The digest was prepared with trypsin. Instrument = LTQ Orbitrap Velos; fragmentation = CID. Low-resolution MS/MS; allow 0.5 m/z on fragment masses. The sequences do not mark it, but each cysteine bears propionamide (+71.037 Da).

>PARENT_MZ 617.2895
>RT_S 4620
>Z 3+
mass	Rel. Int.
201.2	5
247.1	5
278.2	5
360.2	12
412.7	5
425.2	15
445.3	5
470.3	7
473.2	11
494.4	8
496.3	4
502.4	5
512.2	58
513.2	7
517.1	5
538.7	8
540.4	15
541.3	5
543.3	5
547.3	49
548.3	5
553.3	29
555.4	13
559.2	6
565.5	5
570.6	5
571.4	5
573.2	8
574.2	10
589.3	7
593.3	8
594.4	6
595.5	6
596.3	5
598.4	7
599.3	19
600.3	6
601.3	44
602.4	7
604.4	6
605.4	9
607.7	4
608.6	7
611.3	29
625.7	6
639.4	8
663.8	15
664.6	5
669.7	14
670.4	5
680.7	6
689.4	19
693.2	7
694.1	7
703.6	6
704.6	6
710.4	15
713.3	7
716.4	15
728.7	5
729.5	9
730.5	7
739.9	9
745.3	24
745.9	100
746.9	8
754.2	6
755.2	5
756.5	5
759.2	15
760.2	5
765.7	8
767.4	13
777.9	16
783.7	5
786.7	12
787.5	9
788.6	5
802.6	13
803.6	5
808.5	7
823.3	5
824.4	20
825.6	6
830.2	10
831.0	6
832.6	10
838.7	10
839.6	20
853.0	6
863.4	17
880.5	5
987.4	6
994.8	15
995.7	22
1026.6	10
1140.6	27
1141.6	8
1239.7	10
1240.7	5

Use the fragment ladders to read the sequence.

The precursor has m/z 617.2895 and charge 3+, which gives a neutral mass of 1848.847 Da.

y ladder from the C-terminus, baseline water + proton = 19.018:
y2 278.2: +259.2 = a gap consistent with K/Q + M
y3 425.2: +147.0 = a gap consistent with F, or M(+15.99)
y4 512.2: +87.0 = S
y5 611.3: +99.1 = V
y6 710.4: +99.1 = V
y7 824.4: +114.0 = N
y8 987.4: +163.0 = Y
Subtract the last y ion from the whole peptide (MH+): 862.5 = a stretch that the mass alone does not identify

Reading the b ions from the N-terminus, with a proton (1.007) as the start:
b2 247.1: +246.1 = a gap consistent with D + M, or F + V, or M(+15.99) + V
b3 360.2: +113.1 = L/I
b4 473.2: +113.0 = L/I
b(n) 601.3: +128.1 = a gap consistent with K/Q, or A + G
b(n) 716.4: +115.1 = D
b(n) 863.4: +147.0 = F
b(n) 1026.6: +163.2 = Y
b(n) 1140.6: +114.0 = N
b(n) 1239.7: +99.1 = V

Together the steps give [246.1 Da]LL[128.1 Da]DFYNVVS[147.0 Da][259.2 Da], with each open stretch written as its mass. Any L could be I.

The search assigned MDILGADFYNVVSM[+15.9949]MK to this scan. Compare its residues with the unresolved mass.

246.1 = MD (calculated 246.067)
128.1 = GA (calculated 128.059)
147.0 = M[+15.9949] (calculated 147.035)
259.2 = MK (calculated 259.135)
Whole peptide: calculated 1848.846 Da, measured 1848.847.

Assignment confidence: probable
Next best: MDILGADFYNVVSMM[+15.9949]K (outside chance)
Interpreted peaks (first sequence): 247.1 [b2], 278.2 [y2], 360.2 [b3], 412.7 [y7 2+], 425.2 [y3], 445.3 [a4], 473.2 [b4], 512.2 [y4], 513.2 [y4 isotope], 593.3 [y5-H2O], 601.3 [b6], 602.4 [b6 isotope], 611.3 [y5], 669.7 [b12 2+], 689.4 [y12 2+], 710.4 [y6], 713.3 [b13 2+], 716.4 [b7], 745.9 [y13 2+], 777.9 [b14-H2O 2+], 786.7 [b14 2+], 802.6 [y14 2+], 824.4 [y7], 825.6 [y7 isotope], 863.4 [b8], 987.4 [y8], 1026.6 [b9], 1140.6 [b10], 1141.6 [b10 isotope], 1239.7 [b11], 1240.7 [b11 isotope]